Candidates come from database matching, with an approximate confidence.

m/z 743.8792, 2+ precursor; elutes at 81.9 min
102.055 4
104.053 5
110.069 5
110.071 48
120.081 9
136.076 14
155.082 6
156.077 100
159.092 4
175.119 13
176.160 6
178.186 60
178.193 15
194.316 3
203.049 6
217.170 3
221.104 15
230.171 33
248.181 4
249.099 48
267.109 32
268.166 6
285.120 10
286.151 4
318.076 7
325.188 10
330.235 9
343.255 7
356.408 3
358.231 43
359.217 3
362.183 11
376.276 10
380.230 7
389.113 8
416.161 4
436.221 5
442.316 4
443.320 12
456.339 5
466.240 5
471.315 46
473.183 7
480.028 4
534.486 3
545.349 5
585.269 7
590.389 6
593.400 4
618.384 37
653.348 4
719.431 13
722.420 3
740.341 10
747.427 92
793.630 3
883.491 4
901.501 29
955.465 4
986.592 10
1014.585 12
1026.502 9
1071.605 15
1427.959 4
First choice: (tmt)-QIFEPGLGMEH
Confidence: confident
Elemental formula: C64[13C]4H104N15[15N]O19S; Theoretical neutral mass: 1485.7489 Da; Share of listed intensity explained: 66%; Bonds covered: 9 of 10; Protein: Calponin-1 (CNN1, P51911); Position in protein: 227-237; Protein's organism: Homo sapiens; Neutral mass: 1485.744 Da; Cleavage: one end was not made by the enzyme; Order not shown by the fragments: P5-G6
Fragment matches:
- 156.08: y(1)
- 285.12: y(2)
- 416.16: y(3)
- 473.18: y(4)
- 740.34: y(7)
- 358.23: b(1)
- 471.32: b(2)
- 618.38: b(3)
- 747.43: b(4)
- 901.50: b(6)
- 1014.59: b(7)
- 1071.61: b(8)
- 267.11: y(2)-H2O
- 883.49: b(6)-H2O
- 330.24: a(1)
- 443.32: a(2)
- 590.39: a(3)
- 719.43: a(4)
- 986.59: a(7)
- 155.08: int PG
- 268.17: int PGL
- 325.19: int PGLG
- 585.27: int PGLGME
- 102.06: imm(E)
- 104.05: imm(M)
- 110.07: imm(H)
- 120.08: imm(F)
- 230.17: whole tag

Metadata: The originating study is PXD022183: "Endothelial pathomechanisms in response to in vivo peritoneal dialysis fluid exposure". Taxon: Homo sapiens. The protease here was trypsin. The spectra come from Q Exactive, and fragmentation was by HCD.